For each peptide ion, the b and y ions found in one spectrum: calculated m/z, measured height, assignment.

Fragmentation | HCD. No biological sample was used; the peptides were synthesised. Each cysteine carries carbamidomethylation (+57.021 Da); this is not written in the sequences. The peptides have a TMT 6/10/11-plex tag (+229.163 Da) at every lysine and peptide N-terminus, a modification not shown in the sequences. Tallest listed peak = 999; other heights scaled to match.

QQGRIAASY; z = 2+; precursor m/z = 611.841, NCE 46
182.081 636 y1
269.113 400 y2
340.150 36 y3
350.209 708 b4^2
358.229 999 b1
406.751 91 b5^2
442.269 127 b6^2
477.788 54 b7^2
486.287 726 b2
521.304 73 b8^2
543.309 454 b3
680.373 54 y6
699.410 73 b4
737.394 109 y7
865.453 127 y8

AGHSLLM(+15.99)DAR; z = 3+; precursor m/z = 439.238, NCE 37
175.119 140 y1
246.156 999 y2
248.147 679 b3^2
291.664 569 b4^2
301.207 80 b1
311.155 10 y5^2
348.206 90 b5^2
358.229 490 b2
361.183 90 y3
404.748 20 b6^2
495.288 250 b3
508.218 90 y4
582.320 160 b4
621.302 100 y5
695.404 30 b5
734.387 20 y6
821.419 20 y7

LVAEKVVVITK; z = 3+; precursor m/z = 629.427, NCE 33
343.254 300 b1
376.276 190 y1
442.323 160 b2
477.323 300 y2
500.334 300 b5^2
513.360 60 b3
549.868 689 b6^2
590.407 330 y3
599.402 999 b7^2
622.939 210 y7^2
642.402 90 b4
648.936 569 b8^2
687.460 70 y8^2
689.476 370 y4
705.478 210 b9^2
722.979 170 y9^2
756.002 70 b10^2
772.513 230 y10^2
788.544 150 y5
887.613 50 y6
1197.797 10 b7

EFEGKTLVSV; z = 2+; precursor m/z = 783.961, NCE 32
205.118 30 y2
359.213 170 b1
506.281 60 b2
525.305 80 b5^2
575.829 250 b6^2
632.371 659 b7^2
635.324 120 b3
681.905 999 b8^2
692.345 10 b4
725.421 360 b9^2
875.576 10 y6
932.598 80 y7
1049.603 10 b5
1061.640 40 y8
1208.709 80 y9